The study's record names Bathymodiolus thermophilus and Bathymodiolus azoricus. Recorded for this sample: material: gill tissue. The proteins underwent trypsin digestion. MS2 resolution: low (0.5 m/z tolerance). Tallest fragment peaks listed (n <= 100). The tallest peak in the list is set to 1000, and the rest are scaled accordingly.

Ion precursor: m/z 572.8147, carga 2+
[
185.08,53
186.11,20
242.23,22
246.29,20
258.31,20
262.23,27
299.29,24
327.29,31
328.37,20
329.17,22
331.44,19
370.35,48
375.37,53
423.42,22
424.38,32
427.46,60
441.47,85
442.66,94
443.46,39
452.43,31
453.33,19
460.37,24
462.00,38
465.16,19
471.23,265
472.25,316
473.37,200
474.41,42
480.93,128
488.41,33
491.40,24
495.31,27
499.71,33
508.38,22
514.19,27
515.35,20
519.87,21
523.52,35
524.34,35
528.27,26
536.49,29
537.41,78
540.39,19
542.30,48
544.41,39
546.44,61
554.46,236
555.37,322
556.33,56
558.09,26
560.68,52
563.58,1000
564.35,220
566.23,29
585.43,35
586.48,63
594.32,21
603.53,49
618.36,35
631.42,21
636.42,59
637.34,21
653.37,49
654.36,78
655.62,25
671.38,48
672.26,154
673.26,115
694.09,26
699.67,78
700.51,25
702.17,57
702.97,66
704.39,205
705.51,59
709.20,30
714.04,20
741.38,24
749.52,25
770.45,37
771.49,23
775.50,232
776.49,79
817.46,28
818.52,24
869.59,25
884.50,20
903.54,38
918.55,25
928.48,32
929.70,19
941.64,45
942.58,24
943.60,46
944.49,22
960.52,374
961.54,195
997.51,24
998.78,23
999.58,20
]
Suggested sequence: AIGQATDIVEK
Chance of being right: 0.99
Competing matches: none close
Mods: none; Formula: C49H85N13O18; Calculated mass: 1143.6136 Da; Mass error: +1.1 ppm; Intensity explained: 44%; Bond coverage: 8 of 10; Precursor neutral mass: 1143.615 Da; Residues the ladder does not order: A1-I2, E10-K11
Assigned peaks: {"b2": 185.08, "b3": 242.23, "b4": 370.35, "y3": 375.37, "b5": 441.47, "y4-NH3": 471.23, "y9(2+)": 480.93, "y4": 488.41, "b6-H2O": 524.34, "b6": 542.30, "prec-H2O(2+)": 563.58, "y5-H2O": 585.43, "y6": 704.39, "y6 M+1": 705.51, "b8": 770.45, "b8 M+1": 771.49, "y7": 775.50, "y7 M+1": 776.49, "b9": 869.59, "y8": 903.54, "y9": 960.52, "y9 M+1": 961.54}